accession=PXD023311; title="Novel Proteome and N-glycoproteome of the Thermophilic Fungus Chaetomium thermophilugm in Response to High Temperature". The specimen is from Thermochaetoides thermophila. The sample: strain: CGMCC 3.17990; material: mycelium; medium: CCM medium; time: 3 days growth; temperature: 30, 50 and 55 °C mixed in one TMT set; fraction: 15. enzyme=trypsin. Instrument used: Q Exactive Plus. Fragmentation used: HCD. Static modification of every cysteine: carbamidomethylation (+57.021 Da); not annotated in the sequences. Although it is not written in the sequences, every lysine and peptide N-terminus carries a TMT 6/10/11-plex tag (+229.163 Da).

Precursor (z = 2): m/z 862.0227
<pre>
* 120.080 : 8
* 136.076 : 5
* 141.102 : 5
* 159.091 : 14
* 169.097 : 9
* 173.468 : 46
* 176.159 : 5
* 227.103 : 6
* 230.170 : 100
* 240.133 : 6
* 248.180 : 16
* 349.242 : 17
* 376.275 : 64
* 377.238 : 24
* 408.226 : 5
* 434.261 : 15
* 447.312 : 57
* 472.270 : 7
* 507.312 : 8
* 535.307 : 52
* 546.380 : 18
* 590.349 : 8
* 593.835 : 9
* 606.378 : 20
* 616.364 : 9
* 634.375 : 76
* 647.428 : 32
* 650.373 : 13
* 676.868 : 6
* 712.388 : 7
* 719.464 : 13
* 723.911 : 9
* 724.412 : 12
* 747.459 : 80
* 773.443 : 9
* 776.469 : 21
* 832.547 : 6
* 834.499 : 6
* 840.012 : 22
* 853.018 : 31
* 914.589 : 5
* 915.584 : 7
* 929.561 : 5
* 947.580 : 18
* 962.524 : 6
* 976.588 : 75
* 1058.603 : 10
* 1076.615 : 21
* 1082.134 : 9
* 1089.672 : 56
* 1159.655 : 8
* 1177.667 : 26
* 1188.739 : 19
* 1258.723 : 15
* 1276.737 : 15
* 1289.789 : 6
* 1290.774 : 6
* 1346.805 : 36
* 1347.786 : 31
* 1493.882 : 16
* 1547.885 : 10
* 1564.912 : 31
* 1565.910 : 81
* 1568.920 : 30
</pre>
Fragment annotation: Imm-F (120.080) | cleaved tag (230.170) | a1 (349.242) | y1 (376.275) | b1 (377.238) | b2 (434.261) | y2 (447.312) | a3 (507.312) | b3 (535.307) | y3 (546.380) | a4 (606.378) | b4-H2O (616.364) | b4 (634.375) | y4 (647.428) | a5 (719.464) | b5 (747.459) | y5 (776.469) | p-H2O 2+ (853.018) | b7-H2O (929.561) | b7 (947.580) | y7 (976.588) | b8-H2O (1058.603) | b8 (1076.615) | y8 (1089.672) | b9-H2O (1159.655) | b9 (1177.667) | y9 (1188.739) | b10-H2O (1258.723) | b10 (1276.737) | y10 (1289.789) | y11 (1346.805)
Sequence: FGTVIISETVAK
Match confidence: firm, 99%
Mods: only the fixed ones; Elemental formula: C74[13C]8H137N15[15N]2O22; Precursor error: -1.4 ppm; Bond coverage: 10 of 11; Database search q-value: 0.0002; Protein: thioredoxin-disulfide reductase (NADPH) (CTHT_0059240, G0SD78); Organism: Chaetomium thermophilum; Precursor neutral mass: 1722.031 Da; Stretches of unproven order: I6-S7